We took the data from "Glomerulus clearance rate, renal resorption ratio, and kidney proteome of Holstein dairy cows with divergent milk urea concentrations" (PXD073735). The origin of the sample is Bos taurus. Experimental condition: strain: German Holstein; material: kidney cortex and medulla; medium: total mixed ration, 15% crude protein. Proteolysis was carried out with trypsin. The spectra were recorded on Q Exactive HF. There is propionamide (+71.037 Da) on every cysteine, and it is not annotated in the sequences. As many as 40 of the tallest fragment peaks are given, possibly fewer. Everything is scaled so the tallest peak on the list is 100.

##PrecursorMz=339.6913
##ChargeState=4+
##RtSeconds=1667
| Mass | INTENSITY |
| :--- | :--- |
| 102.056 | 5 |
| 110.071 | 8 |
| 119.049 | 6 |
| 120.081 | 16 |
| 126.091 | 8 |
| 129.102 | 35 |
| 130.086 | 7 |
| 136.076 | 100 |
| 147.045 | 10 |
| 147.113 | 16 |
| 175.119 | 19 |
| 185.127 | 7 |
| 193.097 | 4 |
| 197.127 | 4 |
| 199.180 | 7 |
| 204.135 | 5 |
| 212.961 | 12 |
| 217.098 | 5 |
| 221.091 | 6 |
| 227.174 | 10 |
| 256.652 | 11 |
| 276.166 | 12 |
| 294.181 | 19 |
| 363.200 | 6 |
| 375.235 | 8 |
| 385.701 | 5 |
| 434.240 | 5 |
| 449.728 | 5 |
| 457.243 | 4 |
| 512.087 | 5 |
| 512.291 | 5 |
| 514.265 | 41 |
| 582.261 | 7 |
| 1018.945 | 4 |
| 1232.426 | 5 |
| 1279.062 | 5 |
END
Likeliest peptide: KLTPEQFHVTR
Certainty: fairly confident, 90%
Other contenders: none
Mods: none
Calculated mass: 1354.7357 Da
Mass error: +0.3 ppm
Share of listed intensity explained: 21%
Cleavages seen: 4 of 10
Source protein: Peptide-methionine (R)-S-oxide reductase (MSRB2, F1MGJ1)
Residues: 183-193
Precursor neutral mass: 1354.736 Da
Residues the ladder does not order: K1-F7
Marked peaks: y_1 = 175.119, imm F = 120.081, y_2 = 276.166, y_4²⁺ = 256.652, imm H = 110.071, y_3 = 375.235, y_7-H2O²⁺ = 449.728, y_4 = 512.291, y_6-NH3²⁺ = 385.701, imm E = 102.056